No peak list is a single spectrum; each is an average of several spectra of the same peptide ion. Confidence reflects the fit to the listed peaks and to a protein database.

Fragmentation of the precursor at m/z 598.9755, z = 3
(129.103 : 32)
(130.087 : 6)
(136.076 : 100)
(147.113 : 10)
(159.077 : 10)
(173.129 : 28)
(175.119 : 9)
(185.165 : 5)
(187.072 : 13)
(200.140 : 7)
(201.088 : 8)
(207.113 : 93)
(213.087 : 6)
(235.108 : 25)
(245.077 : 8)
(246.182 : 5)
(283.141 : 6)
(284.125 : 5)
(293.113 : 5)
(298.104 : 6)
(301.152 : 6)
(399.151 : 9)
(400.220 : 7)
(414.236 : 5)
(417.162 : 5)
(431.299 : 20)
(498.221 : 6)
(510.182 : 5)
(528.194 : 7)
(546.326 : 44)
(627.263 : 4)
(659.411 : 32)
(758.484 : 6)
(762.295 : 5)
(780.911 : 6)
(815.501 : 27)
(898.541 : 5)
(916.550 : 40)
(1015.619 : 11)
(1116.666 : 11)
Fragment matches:
ion	m/z
y1-18	129.103
y1-17	130.087
imm Y	136.076
y1	147.113
internal-TG	159.077
internal-DA	187.072
internal-AE	201.088
a2	207.113
b2	235.108
internal-ED	245.077
y2	246.182
internal-YE	293.113
internal-N(+0.98)GK	301.152
internal-N(+0.98)GKV	400.220
internal-IN(+0.98)GK	414.236
internal-DAET	417.162
y4	431.299
y5	546.326
y6	659.411
y7	758.484
b7-18	762.295
y15(2+)	780.911
y8	815.501
y9-18	898.541
y9	916.550
y10	1015.619
y11	1116.666
Peptide: AYEDAETVTGVIN(+0.98)GKVK
ID confidence: 99%
Modified residues: deamidation on N13
Chemical formula: C78H127N19O29

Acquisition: organism=Escherichia coli. Fragmentation was carried out by HCD.